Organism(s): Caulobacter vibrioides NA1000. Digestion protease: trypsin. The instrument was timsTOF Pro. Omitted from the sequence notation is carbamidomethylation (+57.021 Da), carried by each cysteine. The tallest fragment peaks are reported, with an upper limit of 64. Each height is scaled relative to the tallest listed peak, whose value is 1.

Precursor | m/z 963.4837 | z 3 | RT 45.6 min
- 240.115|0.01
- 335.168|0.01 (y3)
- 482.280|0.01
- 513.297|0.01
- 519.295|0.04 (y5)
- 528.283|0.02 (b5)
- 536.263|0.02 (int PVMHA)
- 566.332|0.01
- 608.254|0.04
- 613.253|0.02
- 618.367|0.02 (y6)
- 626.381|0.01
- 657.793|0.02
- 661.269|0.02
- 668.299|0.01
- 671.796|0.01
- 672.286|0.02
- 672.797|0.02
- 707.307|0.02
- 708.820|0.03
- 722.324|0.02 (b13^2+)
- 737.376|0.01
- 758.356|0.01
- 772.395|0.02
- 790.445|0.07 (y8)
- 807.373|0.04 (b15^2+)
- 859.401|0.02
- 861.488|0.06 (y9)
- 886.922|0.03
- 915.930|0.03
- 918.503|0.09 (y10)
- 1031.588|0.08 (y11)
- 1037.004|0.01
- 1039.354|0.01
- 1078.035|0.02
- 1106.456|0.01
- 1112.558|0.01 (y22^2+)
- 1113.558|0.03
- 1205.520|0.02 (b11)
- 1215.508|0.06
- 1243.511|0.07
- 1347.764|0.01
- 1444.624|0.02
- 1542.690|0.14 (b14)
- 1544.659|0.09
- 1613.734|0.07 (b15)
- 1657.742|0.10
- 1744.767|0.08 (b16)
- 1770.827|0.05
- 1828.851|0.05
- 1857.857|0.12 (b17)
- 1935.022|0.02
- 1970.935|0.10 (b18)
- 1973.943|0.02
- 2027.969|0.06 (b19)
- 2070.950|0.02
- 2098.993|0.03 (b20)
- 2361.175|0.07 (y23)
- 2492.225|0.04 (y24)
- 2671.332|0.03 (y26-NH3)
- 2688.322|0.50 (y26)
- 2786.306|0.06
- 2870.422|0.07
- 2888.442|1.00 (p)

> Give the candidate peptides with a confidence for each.
1) TVPVMHACGHDTHVAMLLGAATVLAGMK 0.99

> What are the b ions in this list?
b5, b11, b13, b14, b15, b16, b17, b18, b19 and b20.

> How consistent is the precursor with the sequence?
Error in ppm: -1.3 (calculated m/z 963.4849).

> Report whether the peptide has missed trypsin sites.
Count: 0.